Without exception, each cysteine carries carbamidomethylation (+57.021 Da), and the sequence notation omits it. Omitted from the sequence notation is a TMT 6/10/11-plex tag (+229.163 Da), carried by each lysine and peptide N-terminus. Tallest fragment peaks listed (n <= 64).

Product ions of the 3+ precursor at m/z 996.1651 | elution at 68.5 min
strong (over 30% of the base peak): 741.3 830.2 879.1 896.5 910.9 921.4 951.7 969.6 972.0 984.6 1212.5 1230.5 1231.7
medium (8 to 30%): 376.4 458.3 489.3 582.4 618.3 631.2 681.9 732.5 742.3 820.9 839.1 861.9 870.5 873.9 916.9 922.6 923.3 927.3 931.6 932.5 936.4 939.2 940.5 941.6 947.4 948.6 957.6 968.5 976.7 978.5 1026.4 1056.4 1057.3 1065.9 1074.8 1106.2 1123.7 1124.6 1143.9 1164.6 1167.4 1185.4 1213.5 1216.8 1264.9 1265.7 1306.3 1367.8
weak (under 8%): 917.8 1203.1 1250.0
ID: VEPADSVESSPPSITHS(ph)PQNELK
Probability: 0.99
Lower-ranked matches: -
Modified residues: phosphorylation on S17; Chemical formula: C120[13C]8H207N30[15N]2O47P; Monoisotopic mass: 2985.4738 Da; Intensity explained: 40%; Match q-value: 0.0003; Taxon: Homo sapiens; Residues whose order the peaks leave open: V1-E2, A4-D5, S6-V7, P11-S17, P18-Q19
Explained peaks: y1 at 376.4 | b2 at 458.3 | y2 at 489.3 | y3 at 618.3 | y4 at 732.5 | b5 at 741.3 | b5 13C at 742.3 | y13-98(2+) or y12(2+) at 830.2 | y13(2+) at 879.1 | b7 at 927.3 | y6-17 at 940.5 | y6-17 13C at 941.6 | y6 at 957.6 | b8 at 1056.4 | b8 13C at 1057.3 | y18-98(2+) at 1074.8 | y18(2+) at 1123.7 | b20(2+) at 1185.4 | y20(2+) at 1216.8 | b10 at 1230.5 | b10 13C at 1231.7 | b21(2+) at 1250.0 | b22(2+) at 1306.3

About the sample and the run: Species of origin: Homo sapiens. The study examines how short (3 h) amino acid withdrawal remodels the phosphoproteome of cytosolic and nuclear fractions of HEK293T cells. Fractionated samples from fed and starved cells were combined by TMT labelling, enriched for phosphopeptides and split into high-pH fractions. Sample conditions: strain: HEK293T; material: cells; extract: phosphopeptide enrichment (Fe-NTA); fraction: 5. Cleaved with trypsin. MS/MS on Orbitrap Fusion Lumos, fragmentation by CID. Fragment tolerance: 0.5 m/z.